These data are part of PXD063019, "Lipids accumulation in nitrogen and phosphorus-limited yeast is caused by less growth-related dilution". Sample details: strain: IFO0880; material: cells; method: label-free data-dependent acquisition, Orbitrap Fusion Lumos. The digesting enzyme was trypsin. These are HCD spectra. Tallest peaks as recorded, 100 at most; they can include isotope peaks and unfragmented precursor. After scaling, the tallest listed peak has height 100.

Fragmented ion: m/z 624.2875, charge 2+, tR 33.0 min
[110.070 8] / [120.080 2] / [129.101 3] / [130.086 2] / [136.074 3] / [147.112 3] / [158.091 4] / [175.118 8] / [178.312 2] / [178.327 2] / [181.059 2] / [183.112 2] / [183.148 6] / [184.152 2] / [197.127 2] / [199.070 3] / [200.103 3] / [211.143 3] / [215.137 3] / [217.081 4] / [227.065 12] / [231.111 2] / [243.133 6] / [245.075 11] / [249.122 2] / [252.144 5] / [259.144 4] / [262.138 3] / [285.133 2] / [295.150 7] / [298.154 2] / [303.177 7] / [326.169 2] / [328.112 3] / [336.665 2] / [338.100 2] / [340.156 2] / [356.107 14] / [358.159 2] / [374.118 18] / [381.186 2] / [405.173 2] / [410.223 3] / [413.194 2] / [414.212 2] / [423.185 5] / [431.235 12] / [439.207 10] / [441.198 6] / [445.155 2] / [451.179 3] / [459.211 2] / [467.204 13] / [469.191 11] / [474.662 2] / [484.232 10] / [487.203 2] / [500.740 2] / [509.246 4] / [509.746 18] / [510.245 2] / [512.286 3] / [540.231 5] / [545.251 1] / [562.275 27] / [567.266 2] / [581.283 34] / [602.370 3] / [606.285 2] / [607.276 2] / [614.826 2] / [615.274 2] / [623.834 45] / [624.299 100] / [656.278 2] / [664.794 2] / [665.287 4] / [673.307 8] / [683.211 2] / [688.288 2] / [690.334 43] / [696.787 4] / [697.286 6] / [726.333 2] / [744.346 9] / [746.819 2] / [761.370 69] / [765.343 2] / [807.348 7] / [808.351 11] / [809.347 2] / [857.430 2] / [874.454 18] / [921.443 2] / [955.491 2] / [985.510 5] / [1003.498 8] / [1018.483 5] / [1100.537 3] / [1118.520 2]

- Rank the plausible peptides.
  EDELAQMQQR
Match confidence: 85%
Other contenders: EDEIAQMQQR 10%
The I/L forms fit the peaks equally well.

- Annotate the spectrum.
  175.12: y1 +R
303.18: y2 +Q
431.24: y3 +Q
562.28: y4 +M
690.33: y5 +Q
761.37: y6 +A
381.19: y6^2
874.45: y7 +L
1003.50: y8 +E
1118.52: y9 +D
245.08: b2 +ED
374.12: b3 +E
487.20: b4 +L
158.09: y1-NH3
414.21: y3-NH3
545.25: y4-NH3
673.31: y5-NH3
744.35: y6-NH3
857.43: y7-NH3
227.07: b2-H2O
356.11: b3-H2O
469.19: b4-H2O
540.23: b5-H2O
217.08: a2
459.21: a4
200.10: AQ internal
215.14: EL-CO internal
243.13: EL internal
358.16: DEL internal

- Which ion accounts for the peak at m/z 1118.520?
  You are looking at y9 at m/z 1118.520, which corresponds to the last 9 residues (DELAQMQQR), charge 1+.

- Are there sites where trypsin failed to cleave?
  No, none.